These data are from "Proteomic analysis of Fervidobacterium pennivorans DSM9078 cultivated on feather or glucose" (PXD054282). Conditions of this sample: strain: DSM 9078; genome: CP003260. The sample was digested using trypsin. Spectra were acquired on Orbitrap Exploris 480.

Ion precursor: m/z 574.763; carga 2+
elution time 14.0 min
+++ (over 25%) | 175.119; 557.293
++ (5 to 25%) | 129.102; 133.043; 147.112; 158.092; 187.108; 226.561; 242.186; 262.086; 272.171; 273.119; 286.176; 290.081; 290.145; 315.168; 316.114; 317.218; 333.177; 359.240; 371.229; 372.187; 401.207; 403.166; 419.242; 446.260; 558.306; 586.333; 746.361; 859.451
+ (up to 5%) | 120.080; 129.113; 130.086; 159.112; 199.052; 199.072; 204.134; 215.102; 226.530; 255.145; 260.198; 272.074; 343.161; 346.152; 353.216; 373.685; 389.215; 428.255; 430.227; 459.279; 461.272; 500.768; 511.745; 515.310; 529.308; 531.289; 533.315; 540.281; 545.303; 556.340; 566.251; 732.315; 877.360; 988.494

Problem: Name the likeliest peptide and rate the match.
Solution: C[+57.0215]EIC[+57.0215]GKEPR, near certain

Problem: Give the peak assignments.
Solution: 175.12 -> y1 | 272.17 -> y2 | 529.31 -> y4 | 586.33 -> y5 | 746.36 -> y6 | 373.69 -> y6 2+ | 859.45 -> y7 | 430.23 -> y7 2+ | 988.49 -> y8 | 290.08 -> b2 | 403.17 -> b3 | 877.36 -> b7 | 158.09 -> y1-NH3 | 255.15 -> y2-NH3 | 272.07 -> b2-H2O | 133.04 -> a1 | 262.09 -> a2 | 566.25 -> precursor-NH3 2+ | 315.17 -> int. GKE | 346.15 -> int. C[+57.0215]GK | 129.11 -> imm. R

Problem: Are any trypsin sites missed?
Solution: 1 skipped, after K6.